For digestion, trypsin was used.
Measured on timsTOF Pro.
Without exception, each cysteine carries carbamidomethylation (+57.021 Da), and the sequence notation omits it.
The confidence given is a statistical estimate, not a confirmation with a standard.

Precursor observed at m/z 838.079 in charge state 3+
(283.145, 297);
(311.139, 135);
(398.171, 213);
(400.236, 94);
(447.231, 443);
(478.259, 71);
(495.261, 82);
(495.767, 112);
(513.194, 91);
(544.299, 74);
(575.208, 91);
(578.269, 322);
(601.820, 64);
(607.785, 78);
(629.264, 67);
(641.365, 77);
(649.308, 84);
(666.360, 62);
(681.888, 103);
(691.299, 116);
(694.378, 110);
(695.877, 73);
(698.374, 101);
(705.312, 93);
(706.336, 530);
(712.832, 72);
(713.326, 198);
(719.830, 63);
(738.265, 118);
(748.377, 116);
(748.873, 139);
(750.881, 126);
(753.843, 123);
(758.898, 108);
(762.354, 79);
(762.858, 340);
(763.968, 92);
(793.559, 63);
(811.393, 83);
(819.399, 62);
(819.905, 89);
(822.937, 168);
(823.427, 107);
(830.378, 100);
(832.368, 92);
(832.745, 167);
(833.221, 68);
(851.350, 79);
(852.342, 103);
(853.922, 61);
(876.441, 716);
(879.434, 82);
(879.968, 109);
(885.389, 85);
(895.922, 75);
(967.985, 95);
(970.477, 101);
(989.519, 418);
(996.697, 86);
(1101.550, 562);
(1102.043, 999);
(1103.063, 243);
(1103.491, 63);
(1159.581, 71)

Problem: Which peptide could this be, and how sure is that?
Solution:
1. YFSDNQLQEGKNVIGLQMGTNR, 0.99

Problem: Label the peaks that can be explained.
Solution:
| m/z | ion |
|---|---|
| 283.145 | a2 |
| 311.139 | b2 |
| 398.171 | b3 |
| 447.231 | y4 |
| 495.261 | y9^2 |
| 513.194 | b4 |
| 578.269 | y5 |
| 601.820 | y11^2 |
| 694.378 | y13^2 |
| 706.336 | y6 |
| 712.832 | b12^2 |
| 738.265 | b6-NH3 |
| 753.843 | b13-NH3^2 |
| 758.898 | y14^2 |
| 762.354 | b13^2 |
| 819.399 | y7 |
| 822.937 | y15^2 |
| 851.350 | b7-NH3 |
| 876.441 | y8 |
| 967.985 | b17^2 |
| 989.519 | y9 |
| 1101.550 | y20^2 |
| 1102.043 | y20^2+i |

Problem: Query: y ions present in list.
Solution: y4, y5, y6, y7, y8, y9, y11, y13, y14, y15 and y20.

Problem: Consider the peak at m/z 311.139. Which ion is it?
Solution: m/z 311.139 = b2; the first 2 residues (YF), charge 1+.